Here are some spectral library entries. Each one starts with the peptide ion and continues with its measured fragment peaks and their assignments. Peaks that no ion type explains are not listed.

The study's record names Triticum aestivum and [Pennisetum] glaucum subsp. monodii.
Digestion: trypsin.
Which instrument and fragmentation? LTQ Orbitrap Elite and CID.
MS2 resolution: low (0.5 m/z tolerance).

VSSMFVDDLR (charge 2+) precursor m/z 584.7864
187.05 5 b2
274.06 6 b3
288.05 33 y2
382.87 7 y6++
387.17 7 b4-H2O
403.21 11 y3
482.83 100 y8-H2O++
491.81 11 y8++
518.26 48 y4
519.21 11 y4 iso1
534.27 17 b5-H2O
535.20 8 b5-H2O iso1
552.32 18 b5
617.37 86 y5
618.36 22 y5 iso1
633.32 7 b6-H2O
651.47 8 b6
764.43 86 y6
765.44 25 y6 iso1
881.41 12 b8
895.50 19 y7
896.43 7 y7 iso1
982.50 42 y8
983.44 18 y8 iso1
1069.48 11 y9
Probability correct: 99%

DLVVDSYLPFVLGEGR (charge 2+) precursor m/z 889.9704
328.27 8 b3
418.41 18 y4
531.46 19 y5
629.17 13 b6
630.27 14 y6
774.48 10 b7-H2O
905.53 35 b8
906.67 7 b8 iso1
987.67 100 y9
988.58 34 y9 iso1
1150.60 15 y10
1151.49 7 y10 iso1
1237.73 15 y11
1248.85 18 b11
1352.63 20 y12
1451.84 10 y13
Probability correct: 99%

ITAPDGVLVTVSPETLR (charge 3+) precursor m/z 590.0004
268.20 6 b3-H2O
288.34 5 y2
308.28 7 y5++
433.69 12 b9++
451.83 9 y8++
475.29 33 b10-H2O++
484.77 16 b10++
500.28 7 y4-H2O
501.37 8 y9++ or y4-NH3
524.92 87 b11-H2O++
534.02 18 b11++
557.81 7 y10++
615.39 56 y5
616.41 12 y5 iso1
654.37 16 b7
702.42 100 y6
703.45 18 y6 iso1
741.87 9 y14++
767.42 16 b8
777.61 16 y15++
783.46 7 y7-H2O
801.51 17 y7
802.58 8 y7 iso1
828.22 6 y16++
866.46 13 b9
902.48 14 y8
903.60 5 y8 iso1
949.57 16 b10-H2O
950.45 7 b10-H2O iso1
967.59 5 b10
Probability correct: 99%